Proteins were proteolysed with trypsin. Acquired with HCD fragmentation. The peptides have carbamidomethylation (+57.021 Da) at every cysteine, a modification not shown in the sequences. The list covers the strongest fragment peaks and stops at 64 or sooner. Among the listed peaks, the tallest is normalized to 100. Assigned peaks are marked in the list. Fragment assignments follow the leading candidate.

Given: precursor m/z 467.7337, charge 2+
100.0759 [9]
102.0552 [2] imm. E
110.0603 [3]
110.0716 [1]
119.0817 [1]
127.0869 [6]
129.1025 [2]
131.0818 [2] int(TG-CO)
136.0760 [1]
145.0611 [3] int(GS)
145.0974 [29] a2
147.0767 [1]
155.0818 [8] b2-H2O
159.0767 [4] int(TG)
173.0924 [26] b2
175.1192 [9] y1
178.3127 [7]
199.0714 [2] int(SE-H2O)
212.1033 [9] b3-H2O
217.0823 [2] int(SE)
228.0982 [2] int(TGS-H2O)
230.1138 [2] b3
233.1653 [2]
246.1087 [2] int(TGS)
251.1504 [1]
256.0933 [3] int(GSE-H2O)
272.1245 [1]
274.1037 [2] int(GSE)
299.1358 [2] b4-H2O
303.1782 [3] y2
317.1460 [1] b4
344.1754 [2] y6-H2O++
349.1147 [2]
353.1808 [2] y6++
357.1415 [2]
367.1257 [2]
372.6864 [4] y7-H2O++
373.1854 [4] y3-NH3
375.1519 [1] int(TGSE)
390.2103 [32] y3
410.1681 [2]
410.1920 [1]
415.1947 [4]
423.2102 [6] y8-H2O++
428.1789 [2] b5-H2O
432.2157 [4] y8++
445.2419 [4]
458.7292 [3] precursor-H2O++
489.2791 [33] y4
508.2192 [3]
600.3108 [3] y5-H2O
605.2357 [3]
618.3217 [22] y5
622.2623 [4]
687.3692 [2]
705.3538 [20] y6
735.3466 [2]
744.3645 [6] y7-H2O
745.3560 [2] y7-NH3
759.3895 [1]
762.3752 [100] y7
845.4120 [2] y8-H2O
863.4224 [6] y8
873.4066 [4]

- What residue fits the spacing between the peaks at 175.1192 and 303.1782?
  The match is glutamine (Q): gap 128.0590, residue mass 128.0586.

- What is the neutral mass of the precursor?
  The neutral mass is 933.453 Da, from (m/z − 1.00728) × 2.

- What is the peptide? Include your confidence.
  ATGSEVSQR - confident

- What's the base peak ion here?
  The ion observed at m/z 762.3752 is y7. It represents the last 7 residues (GSEVSQR), charge 1+.

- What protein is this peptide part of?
  Desmoplakin (DSP, P15924), residues 1435 to 1443.

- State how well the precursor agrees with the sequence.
  Theory gives m/z 467.7331; the error is then +1.4 ppm.